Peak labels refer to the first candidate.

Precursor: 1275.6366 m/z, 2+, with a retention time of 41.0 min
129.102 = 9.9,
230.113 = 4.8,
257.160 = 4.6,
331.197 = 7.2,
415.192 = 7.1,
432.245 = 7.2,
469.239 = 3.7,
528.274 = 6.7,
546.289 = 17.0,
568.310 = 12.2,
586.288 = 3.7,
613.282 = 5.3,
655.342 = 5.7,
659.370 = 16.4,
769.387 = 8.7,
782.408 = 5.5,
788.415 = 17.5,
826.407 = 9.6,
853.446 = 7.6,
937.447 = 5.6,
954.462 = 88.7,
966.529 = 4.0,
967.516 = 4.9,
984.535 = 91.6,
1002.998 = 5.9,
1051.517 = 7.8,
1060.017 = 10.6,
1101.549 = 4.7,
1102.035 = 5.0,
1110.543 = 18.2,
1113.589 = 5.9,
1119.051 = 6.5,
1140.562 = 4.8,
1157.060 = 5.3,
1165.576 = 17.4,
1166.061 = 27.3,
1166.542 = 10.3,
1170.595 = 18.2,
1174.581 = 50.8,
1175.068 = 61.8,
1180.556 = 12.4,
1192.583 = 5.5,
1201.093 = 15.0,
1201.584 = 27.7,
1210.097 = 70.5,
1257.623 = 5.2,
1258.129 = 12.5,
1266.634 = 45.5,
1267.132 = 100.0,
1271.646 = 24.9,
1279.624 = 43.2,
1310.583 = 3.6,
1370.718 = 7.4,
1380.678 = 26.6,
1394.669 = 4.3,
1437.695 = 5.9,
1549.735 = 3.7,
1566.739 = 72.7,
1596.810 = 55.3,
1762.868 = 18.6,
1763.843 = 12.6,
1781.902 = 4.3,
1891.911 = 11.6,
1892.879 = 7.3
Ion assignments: y(3) 331.197; y(4) 432.245; y(5) 546.289; y(6) 659.370; y(7) 788.415; y(9) 984.535; y(10) 1113.589; y(11) 1170.595; y(12) 1271.646; y(13) 1370.718; y(15) 1596.810; y(17) 1781.902; b(3) 257.160; b(5) 469.239; b(6) 568.310; b(7) 655.342; b(8) 769.387; b(9) 826.407; b(10) 954.462; b(11) 1051.517; b(12) 1180.556; b(13) 1279.624; b(14) 1380.678; b(15) 1437.695; b(16) 1566.739; b(18) 1762.868; b(19) 1891.911; b(20)++ 1002.998; b(21)++ 1060.017; b(22)++ 1110.543; b(23)++ 1174.581; b(24)++ 1210.097; y(5)-H2O 528.274; y(9)-H2O 966.529; y(9)-NH3 967.516; b(10)-NH3 937.447; b(22)-H2O++ 1101.549; b(22)-NH3++ 1102.035; b(23)-H2O++ 1165.576; b(23)-NH3++ 1166.061; b(24)-H2O++ 1201.093; b(24)-NH3++ 1201.584; parent-H2O++ 1266.634; parent-NH3++ 1267.132; internal TQ 230.113; internal NTQA 415.192; internal PEVTGE 613.282
Ranked matches: {"GAKPDVSNGQPEVTGEPVELNTQAL": "99%"}
Formula: C108H176N30O41; Error: -0.9 ppm; Backbone bonds with an ion: 20 of 24; Measured neutral mass: 2549.259 Da

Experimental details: Recorded for this sample: run type: standard. For these spectra the fragmentation method was HCD. The sample consists of synthetic peptides.